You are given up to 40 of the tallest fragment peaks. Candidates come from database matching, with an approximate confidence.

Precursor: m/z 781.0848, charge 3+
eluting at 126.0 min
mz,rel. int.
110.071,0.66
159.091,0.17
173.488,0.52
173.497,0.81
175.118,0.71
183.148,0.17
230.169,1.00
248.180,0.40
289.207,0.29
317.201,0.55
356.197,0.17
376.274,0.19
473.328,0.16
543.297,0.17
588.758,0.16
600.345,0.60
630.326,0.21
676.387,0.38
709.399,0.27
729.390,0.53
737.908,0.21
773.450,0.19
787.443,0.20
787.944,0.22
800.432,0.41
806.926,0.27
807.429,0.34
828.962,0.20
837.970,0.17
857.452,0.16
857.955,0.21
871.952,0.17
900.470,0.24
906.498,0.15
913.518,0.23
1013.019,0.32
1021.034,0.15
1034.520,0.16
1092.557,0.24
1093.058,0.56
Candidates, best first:
1. [+229.1629]-SPESVALIWERDEPGTAVR (99%)
Mods: a TMT 6/10/11-plex tag on the N-terminus
Monoisotopic mass: 2340.2277 Da
Cleavages seen: 10 of 18
Neutral mass: 2340.233 Da
What each peak is: imm W at 159.091 | y1 at 175.118 | cleaved tag at 230.169 | a1 at 289.207 | b1 at 317.201 | b3 at 543.297 | y6 at 600.345 | b4 at 630.326 | b5 at 729.390 | b6 at 800.432 | b12++ at 806.926 | b12++ isotope at 807.429 | b7 at 913.518 | y18++ at 1013.019 | b17++ at 1034.520

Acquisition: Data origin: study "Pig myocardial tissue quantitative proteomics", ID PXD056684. Species of origin: Sus scrofa domesticus. enzyme=trypsin. For these measurements the instrument was Orbitrap Fusion and fragmentation was done by HCD.